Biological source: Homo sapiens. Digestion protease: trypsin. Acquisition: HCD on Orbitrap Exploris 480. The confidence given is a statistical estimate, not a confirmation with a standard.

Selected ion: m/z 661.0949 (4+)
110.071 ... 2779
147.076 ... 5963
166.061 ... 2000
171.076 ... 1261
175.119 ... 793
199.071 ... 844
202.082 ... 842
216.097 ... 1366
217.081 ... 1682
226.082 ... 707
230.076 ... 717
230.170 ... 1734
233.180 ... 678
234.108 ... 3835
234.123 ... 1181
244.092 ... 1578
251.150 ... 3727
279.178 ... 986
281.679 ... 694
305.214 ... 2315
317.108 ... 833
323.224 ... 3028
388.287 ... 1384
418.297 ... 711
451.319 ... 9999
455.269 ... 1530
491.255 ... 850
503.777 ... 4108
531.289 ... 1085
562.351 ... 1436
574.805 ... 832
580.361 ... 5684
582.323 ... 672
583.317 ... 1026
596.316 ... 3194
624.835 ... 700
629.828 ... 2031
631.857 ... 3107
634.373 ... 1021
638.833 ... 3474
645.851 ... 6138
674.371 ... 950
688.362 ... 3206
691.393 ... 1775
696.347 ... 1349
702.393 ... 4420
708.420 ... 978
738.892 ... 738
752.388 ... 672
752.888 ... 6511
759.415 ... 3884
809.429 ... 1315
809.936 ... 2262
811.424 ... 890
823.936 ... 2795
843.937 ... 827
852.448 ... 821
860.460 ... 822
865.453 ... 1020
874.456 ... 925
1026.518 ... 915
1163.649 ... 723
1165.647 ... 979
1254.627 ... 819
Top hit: [+304.2071]-IHSGSFQSQVELSNDQEK[+304.2071] (prob. 0.99)
Calculated monoisotopic mass: 2640.3641 Da; Matched intensity: 38%; Cleavages seen: 10 of 17; Protein match: Apolipoprotein B-100 (APOB, P04114); Precursor neutral mass: 2640.350 Da
Identified fragments:
mz,ion
451.319,y1
580.361,y2
708.420,y3
418.297,b1
531.289,b7++
574.805,b8++
638.833,b9++
688.362,b10++
752.888,b11++
809.429,b12++
562.351,y2-H2O
281.679,y2-H2O++
691.393,y3-NH3
629.828,b9-H2O++
843.937,b13-H2O++
317.108,int SND
110.071,immonium H
305.214,whole tag
809.936,b12++ 13C